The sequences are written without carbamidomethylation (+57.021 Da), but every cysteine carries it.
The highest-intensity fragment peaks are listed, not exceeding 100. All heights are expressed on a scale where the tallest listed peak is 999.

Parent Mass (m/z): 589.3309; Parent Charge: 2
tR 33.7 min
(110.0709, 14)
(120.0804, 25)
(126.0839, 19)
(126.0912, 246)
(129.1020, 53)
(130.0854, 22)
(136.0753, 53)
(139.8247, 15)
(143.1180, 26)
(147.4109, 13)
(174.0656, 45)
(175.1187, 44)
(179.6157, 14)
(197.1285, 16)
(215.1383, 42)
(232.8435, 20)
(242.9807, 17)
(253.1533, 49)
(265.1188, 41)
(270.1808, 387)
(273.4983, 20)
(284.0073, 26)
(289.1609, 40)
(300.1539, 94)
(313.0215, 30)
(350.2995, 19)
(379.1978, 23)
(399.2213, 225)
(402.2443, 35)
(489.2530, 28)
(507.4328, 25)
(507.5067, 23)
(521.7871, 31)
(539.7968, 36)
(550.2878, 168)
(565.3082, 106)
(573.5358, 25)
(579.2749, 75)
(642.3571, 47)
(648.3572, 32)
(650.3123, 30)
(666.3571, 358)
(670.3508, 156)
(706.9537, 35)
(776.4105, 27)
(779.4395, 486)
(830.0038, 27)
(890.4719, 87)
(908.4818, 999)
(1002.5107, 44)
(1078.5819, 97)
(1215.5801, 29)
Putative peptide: VK(+42.01)EITYINR [about even, 60%]; (+42.01)-VKEITYINR [about even, 40%]
Source protein: Secreted frizzled-related protein 2 (SFRP2, Q96HF1) | Position in protein: 200-208 | Taxon: Homo sapiens
Marked peaks for the leading candidate:
imm(K(ac)-NH3) 126.0912
imm(Y) 136.0753
imm(K(ac)) 143.1180
y1 175.1187
int(IT-H2O) 197.1285
int(IT) 215.1383
b2-NH3 253.1533
int(TY) 265.1188
b2 270.1808
y2 289.1609
int(K(+42.01)E) 300.1539
b3 399.2213
y3 402.2443
y8 2+ 539.7968
y4 565.3082
y5 666.3571
b6 776.4105
y6 779.4395
y7-H2O 890.4719
y7 908.4818
y8 1078.5819

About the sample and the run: Organism of origin: Homo sapiens. Proteins were cut into peptides with trypsin. Peptide fragmentation: HCD.